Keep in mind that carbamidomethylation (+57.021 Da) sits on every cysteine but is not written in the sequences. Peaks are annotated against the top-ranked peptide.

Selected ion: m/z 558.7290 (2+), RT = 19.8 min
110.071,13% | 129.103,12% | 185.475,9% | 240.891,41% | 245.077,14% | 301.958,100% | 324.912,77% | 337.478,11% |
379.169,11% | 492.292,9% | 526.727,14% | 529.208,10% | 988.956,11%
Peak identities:
b2 +DE 245.077
b4 +FH 529.208
p-CH4SO^2 526.727
immonium H 110.071
Call: DEFHEHM[Oxidation]R [0.90]
Modifications: oxidation on M7
Chemical formula: C46H65N15O16S
Precursor mass error: -1.8 ppm
Share of listed intensity explained: 15%
Precursor neutral mass: 1115.443 Da
Stretches of unproven order: D1-E2, F3-H4, E5-R8

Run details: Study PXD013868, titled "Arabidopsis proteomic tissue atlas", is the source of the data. The sample was prepared from Arabidopsis thaliana. Recorded for this sample: strain: Columbia-0; genotype: wild type. The peptides result from digestion with trypsin. Run on Q Exactive HF, fragmented with HCD.